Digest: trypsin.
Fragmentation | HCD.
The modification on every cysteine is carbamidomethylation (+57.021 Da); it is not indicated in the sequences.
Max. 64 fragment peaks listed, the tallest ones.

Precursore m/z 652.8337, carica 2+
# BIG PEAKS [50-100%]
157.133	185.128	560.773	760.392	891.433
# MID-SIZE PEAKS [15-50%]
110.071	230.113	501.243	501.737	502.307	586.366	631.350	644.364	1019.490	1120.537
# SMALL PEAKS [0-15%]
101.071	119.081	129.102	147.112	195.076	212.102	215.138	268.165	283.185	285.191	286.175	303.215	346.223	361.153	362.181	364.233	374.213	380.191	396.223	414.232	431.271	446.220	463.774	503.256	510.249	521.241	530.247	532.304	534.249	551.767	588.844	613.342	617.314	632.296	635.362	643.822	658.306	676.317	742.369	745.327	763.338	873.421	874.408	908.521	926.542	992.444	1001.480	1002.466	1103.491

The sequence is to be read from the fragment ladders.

Precursor m/z = 652.8337, charge = 2+, neutral mass = 1303.653 Da.

The y series is read from the C-terminus and starts from water plus a proton (19.018):
y1 147.112: +128.094 = K
y2 303.215: +156.103 = R
y3 431.271: +128.056 = Q
y4 502.307: +71.036 = A
y5 631.350: +129.043 = E
y6 760.392: +129.042 = E
y7 891.433: +131.041 = M
y8 1019.490: +128.057 = Q
y9 1120.537: +101.047 = T
Gap between the last y ion and the whole peptide (MH+): 184.12 = possibly A + L/I (order not shown)

b-ion series, N-terminus onward, starting at 1.007 (a proton):
b2 185.128: +184.121 = possibly A + L/I (order not shown)
b3 286.175: +101.047 = T
b4 414.232: +128.057 = Q

Reading, N- to C-terminus: {184.121}TQMEEAQRK (unresolved stretches are given as masses).

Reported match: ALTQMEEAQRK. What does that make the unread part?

AL accounts for the 184.121 gap (calc. 184.121).
The peptide's calculated mass is 1303.655 Da.

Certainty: very high
Matched peaks:
- 101.071: immonium Q
- 129.102: y1-H2O
- 147.112: y1
- 157.133: a2
- 185.128: b2
- 212.102: int TQ-H2O
- 215.138: int LT
- 230.113: int TQ
- 268.165: b3-H2O
- 286.175: b3
- 303.215: y2
- 361.153: int TQM
- 396.223: b4-H2O
- 414.232: b4
- 431.271: y3
- 446.220: y7++
- 501.243: y8-H2O++
- 501.737: y8-NH3++
- 502.307: y4
- 510.249: y8++
- 551.767: y9-H2O++
- 560.773: y9++
- 613.342: y5-H2O
- 617.314: y10++
- 631.350: y5
- 643.822: parent-H2O++
- 760.392: y6
- 873.421: y7-H2O
- 891.433: y7
- 1001.480: y8-H2O
- 1019.490: y8
- 1120.537: y9